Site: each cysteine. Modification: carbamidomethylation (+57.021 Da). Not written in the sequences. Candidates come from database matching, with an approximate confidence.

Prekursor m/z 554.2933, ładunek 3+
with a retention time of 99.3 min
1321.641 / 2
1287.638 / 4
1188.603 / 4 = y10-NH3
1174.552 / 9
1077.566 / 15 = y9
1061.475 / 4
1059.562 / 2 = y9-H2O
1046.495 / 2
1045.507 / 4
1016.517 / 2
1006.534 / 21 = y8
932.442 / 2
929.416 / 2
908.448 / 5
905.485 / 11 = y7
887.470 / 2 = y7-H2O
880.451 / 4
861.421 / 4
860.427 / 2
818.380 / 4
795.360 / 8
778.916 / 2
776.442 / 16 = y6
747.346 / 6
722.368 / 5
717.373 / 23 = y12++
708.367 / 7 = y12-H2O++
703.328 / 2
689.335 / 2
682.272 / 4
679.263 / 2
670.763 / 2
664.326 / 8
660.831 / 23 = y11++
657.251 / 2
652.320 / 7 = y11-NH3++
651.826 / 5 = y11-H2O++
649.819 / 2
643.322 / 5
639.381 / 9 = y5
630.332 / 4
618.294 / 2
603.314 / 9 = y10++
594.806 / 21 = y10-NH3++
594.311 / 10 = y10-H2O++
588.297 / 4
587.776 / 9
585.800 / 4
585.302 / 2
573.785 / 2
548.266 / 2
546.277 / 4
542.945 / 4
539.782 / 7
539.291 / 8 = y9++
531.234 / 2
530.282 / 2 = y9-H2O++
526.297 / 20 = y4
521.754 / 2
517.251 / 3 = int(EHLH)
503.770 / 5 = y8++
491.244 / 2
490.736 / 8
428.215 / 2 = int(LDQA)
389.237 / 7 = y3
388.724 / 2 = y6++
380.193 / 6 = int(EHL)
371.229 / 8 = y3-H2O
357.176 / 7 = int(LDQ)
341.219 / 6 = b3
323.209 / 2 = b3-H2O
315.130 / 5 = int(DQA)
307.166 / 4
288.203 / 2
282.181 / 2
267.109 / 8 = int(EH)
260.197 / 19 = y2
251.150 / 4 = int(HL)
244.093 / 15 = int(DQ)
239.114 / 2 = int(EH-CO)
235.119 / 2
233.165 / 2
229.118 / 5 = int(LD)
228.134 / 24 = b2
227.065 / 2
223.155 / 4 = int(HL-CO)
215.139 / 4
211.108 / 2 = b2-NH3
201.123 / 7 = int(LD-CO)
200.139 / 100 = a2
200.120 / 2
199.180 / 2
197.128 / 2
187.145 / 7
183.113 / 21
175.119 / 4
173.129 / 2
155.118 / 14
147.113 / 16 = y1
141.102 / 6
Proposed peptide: NLLDQATEHLHELK
Reliability: almost certain, 99%
Mods: none
Formula: C72H117N21O24
Protein match: Restriction endonuclease type I HsdR N-terminal domain-containing protein (Bd2673, Q6MJU5)
Protein positions: 13-26
Protein's organism: Bdellovibrio bacteriovorus
Order taken from the database: N1-L2

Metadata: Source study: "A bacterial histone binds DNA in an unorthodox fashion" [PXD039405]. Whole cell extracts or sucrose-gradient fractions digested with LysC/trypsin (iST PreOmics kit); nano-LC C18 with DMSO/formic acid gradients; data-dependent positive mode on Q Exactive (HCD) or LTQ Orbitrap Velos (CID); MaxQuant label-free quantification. Sample conditions: organism: Bdellovibrio bacteriovorus; material: cells; extract: whole cell extract; method: Q Exactive, HCD, 120 min gradient. The protease here was trypsin. Fragmented using HCD.